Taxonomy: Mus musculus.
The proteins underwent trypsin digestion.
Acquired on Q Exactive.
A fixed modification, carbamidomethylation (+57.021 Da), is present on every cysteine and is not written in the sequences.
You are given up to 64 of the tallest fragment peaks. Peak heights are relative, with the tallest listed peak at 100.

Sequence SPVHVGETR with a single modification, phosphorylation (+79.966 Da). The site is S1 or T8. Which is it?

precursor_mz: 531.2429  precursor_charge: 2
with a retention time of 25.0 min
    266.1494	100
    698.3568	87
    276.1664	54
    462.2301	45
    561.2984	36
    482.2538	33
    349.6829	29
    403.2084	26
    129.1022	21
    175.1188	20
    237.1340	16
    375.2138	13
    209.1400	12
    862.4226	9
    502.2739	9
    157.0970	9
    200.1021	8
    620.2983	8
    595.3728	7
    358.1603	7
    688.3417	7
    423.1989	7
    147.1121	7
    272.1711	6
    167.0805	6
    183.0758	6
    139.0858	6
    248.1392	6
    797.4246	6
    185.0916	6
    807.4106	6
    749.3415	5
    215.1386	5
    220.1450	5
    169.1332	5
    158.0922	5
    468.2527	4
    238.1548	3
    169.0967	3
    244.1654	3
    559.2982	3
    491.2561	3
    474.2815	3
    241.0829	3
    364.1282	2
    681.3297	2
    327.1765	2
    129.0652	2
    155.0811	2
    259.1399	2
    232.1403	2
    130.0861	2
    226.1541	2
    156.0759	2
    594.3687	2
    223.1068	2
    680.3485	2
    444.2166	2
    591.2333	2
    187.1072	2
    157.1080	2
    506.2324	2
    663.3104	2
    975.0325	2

Answer: S1 (S(ph)PVHVGETR). The fragment evidence, y2 at 276.1664, y4 at 462.2301 and y6 at 698.3568, agrees with S1 but not with T8.

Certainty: very strong
Fragment assignments: 129.1022 [VG-CO internal], 157.0970 [VG internal], 157.1080 [y1-H2O], 158.0922 [y1-NH3], 167.0805 [b2-H3PO4], 175.1188 [y1], 209.1400 [VH-CO internal], 223.1068 [y4-NH3^2+], 237.1340 [VH internal], 259.1399 [y2-NH3], 266.1494 [b3-H3PO4], 276.1664 [y2], 349.6829 [y6^2+], 364.1282 [b3], 403.2084 [b4-H3PO4], 423.1989 [HVGE internal], 444.2166 [y4-H2O], 462.2301 [y4], 482.2538 [p-H3PO4^2+], 502.2739 [b5-H3PO4], 559.2982 [b6-H3PO4], 561.2984 [y5], 680.3485 [y6-H2O], 681.3297 [y6-NH3], 688.3417 [b7-H3PO4], 698.3568 [y6], 797.4246 [y7]